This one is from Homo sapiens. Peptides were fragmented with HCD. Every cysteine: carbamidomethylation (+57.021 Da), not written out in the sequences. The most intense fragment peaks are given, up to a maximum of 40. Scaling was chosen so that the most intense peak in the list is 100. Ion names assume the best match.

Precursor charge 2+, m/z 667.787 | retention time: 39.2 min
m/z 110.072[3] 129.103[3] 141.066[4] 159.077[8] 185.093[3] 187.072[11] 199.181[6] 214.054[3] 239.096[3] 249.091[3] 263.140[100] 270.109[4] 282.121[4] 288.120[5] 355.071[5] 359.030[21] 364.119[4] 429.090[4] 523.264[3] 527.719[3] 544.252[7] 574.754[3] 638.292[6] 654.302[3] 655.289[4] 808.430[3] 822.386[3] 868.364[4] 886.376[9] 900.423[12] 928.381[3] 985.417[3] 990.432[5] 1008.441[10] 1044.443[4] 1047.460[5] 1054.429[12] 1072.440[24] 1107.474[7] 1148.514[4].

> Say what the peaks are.
263.140 = y2 | 544.252 = y5 | 900.423 = y8 | 1047.460 = y9 | 1148.514 = y10 | 574.754 = y10^2 | 187.072 = b2 | 288.120 = b3 | 928.381 = b8 | 985.417 = b9 | 1072.440 = b10 | 654.302 = y6-H2O | 655.289 = y6-NH3 | 270.109 = b3-H2O | 1008.441 = b10-CH4SO | 1054.429 = b10-H2O | 527.719 = b10-H2O^2 | 159.077 = a2 | 1044.443 = a10 | 185.093 = int(SP) | 249.091 = int(TM[+15.9949]) | 282.121 = int(HGS) | 364.119 = int(TM[+15.9949]D) | 110.072 = immonium H

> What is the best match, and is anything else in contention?
GETM[+15.9949]DLQHGSPF, probability 0.99